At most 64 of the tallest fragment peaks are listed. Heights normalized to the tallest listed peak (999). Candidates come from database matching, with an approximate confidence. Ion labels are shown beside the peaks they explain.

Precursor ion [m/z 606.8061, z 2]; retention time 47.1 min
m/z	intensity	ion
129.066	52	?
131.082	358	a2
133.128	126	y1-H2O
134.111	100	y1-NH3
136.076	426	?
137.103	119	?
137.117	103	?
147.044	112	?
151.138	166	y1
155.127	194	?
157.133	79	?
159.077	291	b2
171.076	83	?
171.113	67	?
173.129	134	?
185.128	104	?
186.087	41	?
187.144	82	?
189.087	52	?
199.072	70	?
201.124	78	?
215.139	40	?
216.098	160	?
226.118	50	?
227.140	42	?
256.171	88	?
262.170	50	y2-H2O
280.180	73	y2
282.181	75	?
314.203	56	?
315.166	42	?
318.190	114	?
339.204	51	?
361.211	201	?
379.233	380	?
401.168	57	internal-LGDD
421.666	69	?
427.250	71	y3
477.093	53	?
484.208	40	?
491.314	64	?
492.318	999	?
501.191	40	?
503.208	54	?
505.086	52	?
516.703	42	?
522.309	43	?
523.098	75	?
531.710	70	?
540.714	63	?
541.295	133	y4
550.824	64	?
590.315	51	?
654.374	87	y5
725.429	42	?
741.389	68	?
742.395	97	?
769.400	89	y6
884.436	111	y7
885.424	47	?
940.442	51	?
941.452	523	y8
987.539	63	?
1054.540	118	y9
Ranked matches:
1. SALGDDINFEK(+4)	almost certain, 99%
Calculated monoisotopic mass: 1211.5972 Da
Error: +0.4 ppm
Explained intensity: 31%
Backbone bonds with an ion: 9 of 10
Protein match: Serum response factor-binding protein 1 (SRFBP1, Q8NEF9)
Taxon: Homo sapiens
Measured neutral mass: 1211.598 Da
Residues whose order the peaks leave open: S1-A2

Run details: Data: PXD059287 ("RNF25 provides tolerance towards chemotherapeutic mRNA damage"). This sample is of Homo sapiens origin. Sample details: strain: HAP1; material: cells; dose: 5 µM; time: 4 hours; extract: diGly (ubiquitin remnant) peptide enrichment. Cleavage enzyme: trypsin. Fragmentation: HCD; instrument: Q Exactive Plus.